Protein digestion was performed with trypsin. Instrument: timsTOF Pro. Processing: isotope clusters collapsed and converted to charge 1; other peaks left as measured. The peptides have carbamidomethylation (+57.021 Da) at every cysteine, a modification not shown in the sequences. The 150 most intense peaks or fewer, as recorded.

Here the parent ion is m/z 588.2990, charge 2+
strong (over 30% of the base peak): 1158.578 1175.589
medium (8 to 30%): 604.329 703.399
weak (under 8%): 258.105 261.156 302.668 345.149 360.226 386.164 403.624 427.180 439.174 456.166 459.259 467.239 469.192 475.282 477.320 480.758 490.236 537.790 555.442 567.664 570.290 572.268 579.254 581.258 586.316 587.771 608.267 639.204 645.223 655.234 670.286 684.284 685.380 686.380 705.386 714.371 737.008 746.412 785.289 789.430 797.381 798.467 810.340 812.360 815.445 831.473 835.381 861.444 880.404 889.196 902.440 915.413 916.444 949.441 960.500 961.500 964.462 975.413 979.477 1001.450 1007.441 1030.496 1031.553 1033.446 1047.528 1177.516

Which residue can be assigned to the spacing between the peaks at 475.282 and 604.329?
Observed 129.047, residue mass 129.043, matched to glutamate (E).

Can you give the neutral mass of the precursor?
From (m/z − 1.00728) × 2 we get 1174.583 Da.

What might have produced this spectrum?
QSEQVEK[hydroxyisobutyryl]NK - 0.85

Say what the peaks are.
261.156,y(2)
475.282,y(3)
604.329,y(4)
302.668,y(4) 2+
703.399,y(5)
960.500,y(7)
480.758,y(7) 2+
1047.528,y(8)
572.268,b(5)
586.316,y(4)-H2O
685.380,y(5)-H2O
686.380,y(5)-NH3
1030.496,y(8)-NH3
684.284,b(6)-NH3
1175.589,precursor